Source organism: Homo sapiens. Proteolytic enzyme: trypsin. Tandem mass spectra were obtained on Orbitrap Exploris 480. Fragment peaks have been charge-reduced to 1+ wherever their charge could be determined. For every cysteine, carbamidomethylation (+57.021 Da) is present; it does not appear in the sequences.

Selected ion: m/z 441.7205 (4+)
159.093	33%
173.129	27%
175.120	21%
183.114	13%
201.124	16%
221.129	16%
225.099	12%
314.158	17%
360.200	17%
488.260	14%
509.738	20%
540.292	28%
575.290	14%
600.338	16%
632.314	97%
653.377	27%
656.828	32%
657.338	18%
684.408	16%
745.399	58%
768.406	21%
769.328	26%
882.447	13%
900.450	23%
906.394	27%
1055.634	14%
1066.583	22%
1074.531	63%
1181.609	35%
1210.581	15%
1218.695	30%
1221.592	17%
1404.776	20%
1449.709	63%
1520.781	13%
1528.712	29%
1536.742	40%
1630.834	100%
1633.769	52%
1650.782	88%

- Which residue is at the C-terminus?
  It is arginine (R).

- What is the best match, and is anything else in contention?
  LNSHMN[Deamidated]ALHLGSQANR, 0.95

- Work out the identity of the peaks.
  175.120 y1, 225.099 int SH, 360.200 y3, 488.260 y4, 575.290 y5, 632.314 y6, 656.828 y12++, 745.399 y7, 769.328 b7, 1066.583 y10, 1181.609 y11, 1449.709 y13, 1536.742 y14, 1633.769 y15-NH3, 1650.782 y15

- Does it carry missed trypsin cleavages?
  Zero.